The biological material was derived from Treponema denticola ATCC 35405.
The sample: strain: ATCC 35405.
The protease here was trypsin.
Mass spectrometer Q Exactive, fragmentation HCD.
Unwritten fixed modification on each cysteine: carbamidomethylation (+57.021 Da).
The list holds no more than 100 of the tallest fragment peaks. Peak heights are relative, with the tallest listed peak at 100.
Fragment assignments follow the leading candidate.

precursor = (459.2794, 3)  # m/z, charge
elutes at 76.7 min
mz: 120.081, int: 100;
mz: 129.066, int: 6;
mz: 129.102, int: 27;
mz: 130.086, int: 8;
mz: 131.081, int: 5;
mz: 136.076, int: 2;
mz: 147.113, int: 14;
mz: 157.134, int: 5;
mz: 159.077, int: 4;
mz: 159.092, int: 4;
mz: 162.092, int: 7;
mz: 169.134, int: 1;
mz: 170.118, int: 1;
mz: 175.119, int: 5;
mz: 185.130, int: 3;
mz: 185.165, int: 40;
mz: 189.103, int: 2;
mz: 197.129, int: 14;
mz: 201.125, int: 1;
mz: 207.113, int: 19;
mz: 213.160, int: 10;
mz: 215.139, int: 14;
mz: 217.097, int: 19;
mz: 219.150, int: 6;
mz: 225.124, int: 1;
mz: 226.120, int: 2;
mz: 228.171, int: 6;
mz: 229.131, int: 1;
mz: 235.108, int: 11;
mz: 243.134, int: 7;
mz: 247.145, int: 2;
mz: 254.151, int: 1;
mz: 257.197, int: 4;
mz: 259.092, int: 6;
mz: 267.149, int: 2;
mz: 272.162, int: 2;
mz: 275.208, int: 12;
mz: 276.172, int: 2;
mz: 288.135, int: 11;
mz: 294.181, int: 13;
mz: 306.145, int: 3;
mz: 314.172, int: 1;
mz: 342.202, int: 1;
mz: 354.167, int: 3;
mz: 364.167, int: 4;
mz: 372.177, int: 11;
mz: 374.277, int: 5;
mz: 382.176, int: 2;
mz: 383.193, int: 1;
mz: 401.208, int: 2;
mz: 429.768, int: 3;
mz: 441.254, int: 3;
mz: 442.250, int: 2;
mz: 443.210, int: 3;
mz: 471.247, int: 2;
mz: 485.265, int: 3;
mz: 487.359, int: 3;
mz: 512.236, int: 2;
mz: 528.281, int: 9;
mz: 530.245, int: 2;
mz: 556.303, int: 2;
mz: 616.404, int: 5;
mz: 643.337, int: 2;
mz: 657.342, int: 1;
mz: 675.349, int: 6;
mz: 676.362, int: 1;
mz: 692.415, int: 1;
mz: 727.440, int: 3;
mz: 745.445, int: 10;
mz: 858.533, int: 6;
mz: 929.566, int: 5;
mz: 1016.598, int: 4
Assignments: y1 = 147.113, y2 = 275.208, y3 = 374.277, y4 = 487.359, y5 = 616.404, y6 = 745.445, y7 = 858.533, y7^2+ = 429.768, y8 = 929.566, y9 = 1016.598, b2 = 213.160, y1-H2O = 129.102, y1-NH3 = 130.086, y2-H2O = 257.197, y6-H2O = 727.440, a2 = 185.165, internal SA-CO = 131.081, internal AL-CO = 157.134, internal SA = 159.077, internal AL = 185.130, internal FS-CO = 207.113, internal LE-CO = 215.139, internal FS-H2O = 217.097, internal VF-CO = 219.150, internal LE-H2O = 225.124, internal VK = 228.171, internal FS = 235.108, internal LE = 243.134, internal VF = 247.145, internal SAL-H2O = 254.151, internal EE = 259.092, internal SAL = 272.162, internal FSA-H2O = 288.135, internal FSA = 306.145, internal ALE = 314.172, internal ELV = 342.202, internal LEE-H2O = 354.167, internal LEE = 372.177, internal EELV = 471.247, internal LEEL = 485.265, Imm-F = 120.081
Assignment: LVFSALEELVKK 0.99
Modified residues: none
Theoretical neutral mass: 1374.8123 Da
Precursor error: +3.0 ppm
Bonds covered: 10 of 11
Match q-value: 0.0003
Source protein: Peptidase, M16 family (TDE_1865, Q73LJ7)
Protein positions: 369-380
Species: Treponema denticola
Order not shown by the fragments: L1-V2